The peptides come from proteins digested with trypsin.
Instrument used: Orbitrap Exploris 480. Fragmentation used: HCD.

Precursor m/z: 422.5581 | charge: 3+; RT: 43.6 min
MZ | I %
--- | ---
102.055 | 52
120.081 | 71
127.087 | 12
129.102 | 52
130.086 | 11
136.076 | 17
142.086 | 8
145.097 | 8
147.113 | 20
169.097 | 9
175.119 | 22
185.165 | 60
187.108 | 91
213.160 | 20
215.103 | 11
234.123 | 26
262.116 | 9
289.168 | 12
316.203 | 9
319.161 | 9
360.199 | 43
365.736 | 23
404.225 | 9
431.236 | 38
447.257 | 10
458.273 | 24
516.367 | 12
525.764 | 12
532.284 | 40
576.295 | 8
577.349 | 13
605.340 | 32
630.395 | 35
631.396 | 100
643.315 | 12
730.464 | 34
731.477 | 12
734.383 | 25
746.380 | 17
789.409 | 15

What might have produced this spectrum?
TRLSFETAANR [secure, 99%]

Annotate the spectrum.
immonium F 120.081
immonium E 102.055
y3+ 360.199
y5+ 532.284
y4+ 431.236
b5+ 605.340
b6+ 734.383
b4+ 458.273
y1+ 175.119
a5+ 577.349
y6-H2O+ 643.315
Likely also present: DVNFNVEKGDK, charge 3, m/z 422.21; its peaks: y1+ 147.113, b2+ 215.103, y3+ 319.161, y4+ 447.257, y5+ 576.295, y7+ 789.409